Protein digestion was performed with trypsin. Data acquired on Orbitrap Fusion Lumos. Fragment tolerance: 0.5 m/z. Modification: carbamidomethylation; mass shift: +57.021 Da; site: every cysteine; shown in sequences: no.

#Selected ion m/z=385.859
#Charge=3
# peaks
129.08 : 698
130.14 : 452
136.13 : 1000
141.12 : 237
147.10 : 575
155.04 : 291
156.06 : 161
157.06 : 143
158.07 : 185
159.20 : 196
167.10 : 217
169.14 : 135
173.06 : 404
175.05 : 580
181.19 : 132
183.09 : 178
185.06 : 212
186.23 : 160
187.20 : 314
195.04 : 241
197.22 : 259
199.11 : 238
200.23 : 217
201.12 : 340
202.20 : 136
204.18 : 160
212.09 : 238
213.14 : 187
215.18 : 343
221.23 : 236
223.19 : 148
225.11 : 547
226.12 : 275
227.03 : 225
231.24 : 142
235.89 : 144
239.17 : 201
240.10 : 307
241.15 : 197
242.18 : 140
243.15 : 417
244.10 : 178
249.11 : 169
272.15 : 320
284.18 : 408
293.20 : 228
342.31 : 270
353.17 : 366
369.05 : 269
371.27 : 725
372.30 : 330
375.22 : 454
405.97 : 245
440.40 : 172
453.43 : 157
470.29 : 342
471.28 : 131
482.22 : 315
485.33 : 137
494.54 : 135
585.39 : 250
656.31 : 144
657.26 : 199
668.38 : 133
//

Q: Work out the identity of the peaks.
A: y1 +K 147.10 | y2 +H 284.18 | y4 +VS 470.29 | y5 +D 585.39 | y5++ 293.20 | y6 +A 656.31 | y1-H2O 129.08 | b2-H2O 240.10 | b4-H2O 482.22 | b3-H2O or y3-H2O 353.17 | y3 or b3 371.27 | y4 13C 471.28

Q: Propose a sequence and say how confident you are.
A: QELEADVSHK
Match confidence: firm

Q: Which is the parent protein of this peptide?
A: ATPase family AAA domain-containing protein 5 (ATAD5, Q96QE3), residues 985 to 994.

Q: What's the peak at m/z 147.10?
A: Ion y1 is the peak at m/z 147.10: the last residue (K), charge 1+.

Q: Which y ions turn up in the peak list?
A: y1, y2, y4, y5 and y6.